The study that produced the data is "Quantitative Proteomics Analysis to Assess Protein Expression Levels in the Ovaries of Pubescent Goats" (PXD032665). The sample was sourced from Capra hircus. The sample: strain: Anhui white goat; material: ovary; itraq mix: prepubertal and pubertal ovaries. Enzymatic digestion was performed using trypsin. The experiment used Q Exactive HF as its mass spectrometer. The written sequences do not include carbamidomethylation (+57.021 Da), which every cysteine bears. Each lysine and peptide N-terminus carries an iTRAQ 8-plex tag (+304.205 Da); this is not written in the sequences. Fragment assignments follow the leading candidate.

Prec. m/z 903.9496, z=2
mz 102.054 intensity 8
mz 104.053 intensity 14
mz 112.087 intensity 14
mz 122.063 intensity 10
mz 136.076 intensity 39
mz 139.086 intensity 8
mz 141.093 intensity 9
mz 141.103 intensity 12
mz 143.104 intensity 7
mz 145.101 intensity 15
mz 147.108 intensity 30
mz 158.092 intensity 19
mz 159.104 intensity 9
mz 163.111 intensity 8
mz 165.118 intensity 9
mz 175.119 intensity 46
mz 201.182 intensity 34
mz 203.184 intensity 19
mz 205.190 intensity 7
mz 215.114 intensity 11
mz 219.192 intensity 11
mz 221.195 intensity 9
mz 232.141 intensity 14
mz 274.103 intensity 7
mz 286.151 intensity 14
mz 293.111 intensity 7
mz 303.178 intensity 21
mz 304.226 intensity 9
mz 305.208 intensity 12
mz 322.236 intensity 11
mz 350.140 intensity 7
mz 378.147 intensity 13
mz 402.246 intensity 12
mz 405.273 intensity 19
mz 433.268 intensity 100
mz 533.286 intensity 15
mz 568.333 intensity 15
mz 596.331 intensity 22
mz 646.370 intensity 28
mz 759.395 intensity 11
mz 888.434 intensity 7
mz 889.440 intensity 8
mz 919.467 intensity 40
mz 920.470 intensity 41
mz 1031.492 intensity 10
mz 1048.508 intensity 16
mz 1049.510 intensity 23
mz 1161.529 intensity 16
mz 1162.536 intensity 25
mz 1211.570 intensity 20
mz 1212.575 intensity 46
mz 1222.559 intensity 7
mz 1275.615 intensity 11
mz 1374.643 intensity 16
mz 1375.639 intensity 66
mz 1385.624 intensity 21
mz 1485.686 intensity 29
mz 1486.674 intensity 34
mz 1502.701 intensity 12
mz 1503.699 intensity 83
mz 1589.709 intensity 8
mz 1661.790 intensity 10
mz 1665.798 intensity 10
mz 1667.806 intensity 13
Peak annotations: 102.05 (imm. E), 104.05 (imm. M), 112.09 (imm. R-NH3), 136.08 (imm. Y), 158.09 (y1-NH3), 175.12 (y1), 215.11 (y2-NH3), 232.14 (y2), 274.10 (EGS internal), 286.15 (y3-NH3), 293.11 (YE internal), 303.18 (y3), 402.25 (y4), 405.27 (a1), 433.27 (b1), 533.29 (y5), 568.33 (a2), 596.33 (b2), 646.37 (y6), 759.40 (b3), 888.43 (b4), 889.44 (b4 isotope), 919.47 (y9), 920.47 (y9 isotope), 1031.49 (y10-NH3), 1048.51 (y10), 1161.53 (b7), 1211.57 (y11), 1374.64 (y12)
Top candidate: QYYEGSEIMVAGR (99%)
PTMs: only the fixed ones
Molecular formula: C72[13C]7H123N20[15N]O25S
Explained intensity: 49%
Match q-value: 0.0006
Neutral mass: 1805.885 Da
Residues whose order the peaks leave open: G5-E7